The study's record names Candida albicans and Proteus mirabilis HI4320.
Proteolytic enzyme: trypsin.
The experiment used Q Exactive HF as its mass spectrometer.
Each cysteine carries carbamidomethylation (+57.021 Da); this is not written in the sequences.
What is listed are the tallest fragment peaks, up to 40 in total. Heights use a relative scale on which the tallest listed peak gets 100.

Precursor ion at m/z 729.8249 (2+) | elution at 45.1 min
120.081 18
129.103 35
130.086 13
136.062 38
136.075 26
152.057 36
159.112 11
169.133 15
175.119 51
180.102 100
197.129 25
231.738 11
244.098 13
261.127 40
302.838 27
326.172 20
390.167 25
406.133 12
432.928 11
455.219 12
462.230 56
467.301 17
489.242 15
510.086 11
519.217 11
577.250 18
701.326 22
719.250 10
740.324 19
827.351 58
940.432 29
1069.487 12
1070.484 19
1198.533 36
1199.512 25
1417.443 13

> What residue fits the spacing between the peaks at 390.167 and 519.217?
They sit 129.050 apart, and that matches glutamate (E) (residue mass 129.043).

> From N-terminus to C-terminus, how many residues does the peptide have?
A total of 12 residues.

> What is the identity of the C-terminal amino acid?
That is arginine (R).

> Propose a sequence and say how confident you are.
LM[Oxidation]EEISYDASER [very high]

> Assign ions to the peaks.
175.119: y1 | 462.230: y4 | 577.250: y5 | 740.324: y6 | 827.351: y7 | 940.432: y8 | 1069.487: y9 | 1198.533: y10 | 261.127: b2 | 390.167: b3 | 519.217: b4 | 197.129: b2-CH4SO | 326.172: b3-CH4SO | 701.326: b6-H2O | 136.075: Imm-Y

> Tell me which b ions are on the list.
b2, b3 and b4.